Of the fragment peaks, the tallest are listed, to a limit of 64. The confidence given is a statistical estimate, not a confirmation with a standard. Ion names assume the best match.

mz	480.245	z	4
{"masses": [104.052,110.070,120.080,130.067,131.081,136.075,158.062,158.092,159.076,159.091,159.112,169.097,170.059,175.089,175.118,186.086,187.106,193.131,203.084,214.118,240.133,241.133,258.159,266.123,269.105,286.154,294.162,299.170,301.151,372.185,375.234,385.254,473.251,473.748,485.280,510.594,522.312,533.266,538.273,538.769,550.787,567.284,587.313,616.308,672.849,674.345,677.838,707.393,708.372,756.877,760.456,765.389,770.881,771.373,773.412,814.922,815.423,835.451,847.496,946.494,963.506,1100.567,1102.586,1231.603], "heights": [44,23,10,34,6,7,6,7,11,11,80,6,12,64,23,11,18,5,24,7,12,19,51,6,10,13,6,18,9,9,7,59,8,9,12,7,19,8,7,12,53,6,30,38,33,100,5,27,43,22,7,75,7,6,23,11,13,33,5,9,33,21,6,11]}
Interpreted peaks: 175.118 (y1 +R), 385.254 (y3 +PL), 193.131 (y3++), 522.312 (y4 +H), 707.393 (y6 +GQ), 835.451 (y7 +Q), 963.506 (y8 +Q), 1100.567 (y9 +H), 550.787 (y9++), 1231.603 (y10 +M), 616.308 (y10++), 672.849 (y11++ +L), 708.372 (y12++ +A), 765.389 (y13++ +N), 510.594 (y13+++), 814.922 (y14++ +V), 203.084 (b2 +MA), 158.092 (y1-NH3), 473.748 (y8-NH3++), 756.877 (y13-NH3++), 175.089 (a2), 131.081 (internal AS-CO), 159.076 (internal AS), 159.112 (internal SV-CO), 169.097 (internal SV-H2O), 186.086 (internal NA), 187.106 (internal SV), 214.118 (internal VN), 266.123 (internal HQ), 269.105 (internal MH), 299.170 (internal NAL), 301.151 (internal SVN), 372.185 (internal ASVN), 104.052 (M immonium), 110.070 (H immonium), 815.423 (y14++ 13C)
Candidate: MASVNALMHQQGQHPLR, confident
Modified residues: none
Calculated mass: 1916.9462 Da
Explained intensity: 67%
Organism: Arabidopsis thaliana
Neutral mass: 1916.951 Da
Order not shown by the fragments: M1-A2, G12-Q13, P15-L16
Likely co-fragmented peptide: WVSPDSIR (2+), giving 286.154 (b2), 375.234 (y3), 587.313 (y5), 674.345 (y6), 773.412 (y7)

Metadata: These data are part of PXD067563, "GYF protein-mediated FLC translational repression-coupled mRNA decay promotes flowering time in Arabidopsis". Sample source (organism): Arabidopsis thaliana. Recorded for this sample: material: seedlings; time: 1 week old; genotype: wild type; treatment: GFP-Trap pull-down; extract: GFP-Trap immunoprecipitate, on-bead digest. Protease used: trypsin. Run on Orbitrap Eclipse, fragmented with HCD.